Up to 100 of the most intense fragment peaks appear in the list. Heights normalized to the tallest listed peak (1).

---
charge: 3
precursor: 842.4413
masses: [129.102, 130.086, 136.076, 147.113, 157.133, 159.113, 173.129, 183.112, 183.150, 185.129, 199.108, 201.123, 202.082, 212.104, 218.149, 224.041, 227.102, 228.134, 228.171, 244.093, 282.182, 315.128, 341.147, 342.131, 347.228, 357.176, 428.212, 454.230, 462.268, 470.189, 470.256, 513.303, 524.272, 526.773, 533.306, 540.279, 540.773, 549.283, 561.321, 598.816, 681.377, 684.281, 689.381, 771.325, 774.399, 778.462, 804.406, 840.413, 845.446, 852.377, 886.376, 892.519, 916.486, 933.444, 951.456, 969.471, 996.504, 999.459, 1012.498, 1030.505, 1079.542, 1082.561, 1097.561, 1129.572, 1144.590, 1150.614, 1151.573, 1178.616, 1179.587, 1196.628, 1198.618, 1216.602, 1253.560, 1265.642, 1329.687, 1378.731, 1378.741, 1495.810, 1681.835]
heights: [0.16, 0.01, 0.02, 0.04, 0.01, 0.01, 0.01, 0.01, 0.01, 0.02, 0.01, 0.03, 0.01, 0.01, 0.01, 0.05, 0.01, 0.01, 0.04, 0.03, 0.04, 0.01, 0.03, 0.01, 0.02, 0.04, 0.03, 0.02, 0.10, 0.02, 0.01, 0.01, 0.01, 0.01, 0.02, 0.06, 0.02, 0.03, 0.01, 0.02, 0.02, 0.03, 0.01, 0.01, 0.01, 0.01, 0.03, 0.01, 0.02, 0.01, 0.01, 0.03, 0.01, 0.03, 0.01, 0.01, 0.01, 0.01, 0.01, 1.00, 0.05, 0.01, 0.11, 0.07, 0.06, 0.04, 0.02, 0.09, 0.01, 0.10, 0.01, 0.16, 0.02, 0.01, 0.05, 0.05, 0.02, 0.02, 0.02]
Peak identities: y1 +K (147.113), y3 +SL (347.228), y5 +VD (561.321), y6 +Q (689.381), y7 +D (804.406), y8 +E (933.444), y9 +P (1030.505), y10 +V (1129.572), y11 +S (1216.602), y12 +I (1329.687), b2 +KV (228.171), b9²⁺ (470.256), b10 +G (996.504), b11 +T (1097.561), b11²⁺ (549.283), b12 +V (1196.628), b12²⁺ (598.816), b15 +ISV (1495.810), y1-H2O (129.102), y1-NH3 (130.086), y9-H2O (1012.498), b11-H2O (1079.542), b11-H2O²⁺ (540.279), b11-NH3²⁺ (540.773), b12-H2O (1178.616), b12-NH3 (1179.587), b14-H2O (1378.731), internal LS-CO (173.129), internal LS-H2O (183.112), internal PE-CO (199.108), internal LS (201.123), internal SN (202.082), internal PN (212.104), internal PE (227.102), internal QV (228.134), internal NE (244.093), internal PNE (341.147), internal PED (342.131), internal NEL (357.176), internal PNEL (454.230), internal PEDQ (470.189), internal PEDQVD (684.281)
Proposed sequence: KVPNELSNGGTVISVPEDQVDSLK
Probability correct: 0.99
Calculated monoisotopic mass: 2524.3021 Da | Intensity explained: 76% | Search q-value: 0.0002 | Observed mass: 2524.302 Da | Order not shown by the fragments: K1-V2, P3-G9, V20-D21, S22-L23

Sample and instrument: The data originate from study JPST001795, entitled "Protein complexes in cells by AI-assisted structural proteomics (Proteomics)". The sample was prepared from Bacillus subtilis subsp. subtilis str. 168. Recorded for this sample: strain: 168. Enzyme used for proteolysis: trypsin. Note that the instrument was Q Exactive.